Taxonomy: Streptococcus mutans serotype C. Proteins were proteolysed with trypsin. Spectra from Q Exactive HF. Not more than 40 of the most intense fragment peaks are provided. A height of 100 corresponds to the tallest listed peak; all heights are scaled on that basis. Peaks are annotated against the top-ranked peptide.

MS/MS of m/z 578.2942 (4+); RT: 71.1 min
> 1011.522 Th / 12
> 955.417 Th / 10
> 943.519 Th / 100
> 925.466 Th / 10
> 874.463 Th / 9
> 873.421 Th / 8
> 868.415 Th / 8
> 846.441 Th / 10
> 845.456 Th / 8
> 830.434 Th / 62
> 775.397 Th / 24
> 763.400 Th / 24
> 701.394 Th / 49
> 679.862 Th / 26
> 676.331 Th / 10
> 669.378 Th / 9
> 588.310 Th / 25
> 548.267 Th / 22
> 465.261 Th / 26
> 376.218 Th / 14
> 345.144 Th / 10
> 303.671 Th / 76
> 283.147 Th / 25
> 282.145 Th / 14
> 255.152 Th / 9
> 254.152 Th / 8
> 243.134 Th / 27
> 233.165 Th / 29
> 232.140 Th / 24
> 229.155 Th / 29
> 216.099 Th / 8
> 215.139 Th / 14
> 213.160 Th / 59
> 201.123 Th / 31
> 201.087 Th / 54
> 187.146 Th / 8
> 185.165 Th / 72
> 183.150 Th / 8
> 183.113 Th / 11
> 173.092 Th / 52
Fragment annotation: a2+ = 173.092 | b2+ = 201.087 | y2-NH3+ = 201.123 | y4+ = 376.218 | b5+ = 548.267 | b15+++ = 588.310 | b6+ = 676.331 | y13++ = 679.862 | y8+ = 775.397 | y9+ = 874.463 | y17++ = 925.466 | y10+ = 1011.522
Best hit: AELFSQEFPHIHVVQGDGTAK
Probability correct: 0.99
Not ruled out: nothing close
PTMs: none
Mass error: +1.6 ppm
Matched intensity: 28%
Backbone bonds with an ion: 10 of 20
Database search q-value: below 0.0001
Species: Streptococcus mutans
Observed mass: 2309.148 Da
Residues the ladder does not order: A1-E2, L3-F4, E7-F8, P9-I11, V14-Q15, G16-D17, G18-K21